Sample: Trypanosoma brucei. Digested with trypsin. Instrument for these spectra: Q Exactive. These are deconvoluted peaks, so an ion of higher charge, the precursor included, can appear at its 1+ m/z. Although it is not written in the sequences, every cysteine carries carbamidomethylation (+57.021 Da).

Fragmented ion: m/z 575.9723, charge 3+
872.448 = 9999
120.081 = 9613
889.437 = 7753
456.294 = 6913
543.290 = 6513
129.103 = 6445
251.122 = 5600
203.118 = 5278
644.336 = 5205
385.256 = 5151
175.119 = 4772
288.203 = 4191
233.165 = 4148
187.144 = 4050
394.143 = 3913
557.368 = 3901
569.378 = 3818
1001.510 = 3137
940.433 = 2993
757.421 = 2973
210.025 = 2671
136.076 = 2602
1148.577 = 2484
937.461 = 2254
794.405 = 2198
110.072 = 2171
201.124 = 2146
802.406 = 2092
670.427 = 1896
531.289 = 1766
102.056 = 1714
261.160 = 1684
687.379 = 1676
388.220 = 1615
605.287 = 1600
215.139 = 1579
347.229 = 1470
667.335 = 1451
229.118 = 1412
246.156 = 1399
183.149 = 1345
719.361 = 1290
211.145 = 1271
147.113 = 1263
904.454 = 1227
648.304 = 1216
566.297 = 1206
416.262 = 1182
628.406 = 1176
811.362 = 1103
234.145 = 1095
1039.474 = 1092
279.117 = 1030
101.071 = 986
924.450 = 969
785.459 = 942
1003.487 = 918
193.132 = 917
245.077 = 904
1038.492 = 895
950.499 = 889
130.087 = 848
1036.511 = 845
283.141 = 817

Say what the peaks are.
y1: 175.12
y2: 288.20
y3: 385.26
y3(2+): 193.13
y4: 456.29
y5: 569.38
y6: 670.43
y7: 785.46
b5-H2O: 566.30
b7-H2O: 794.41
a1: 102.06
imm. Q: 101.07

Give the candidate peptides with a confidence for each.
ETKPQLDEDTLAPLR, 0.99

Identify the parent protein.
Uncharacterized protein (Tb11.01.0240, Q384I8), residues 71 to 85.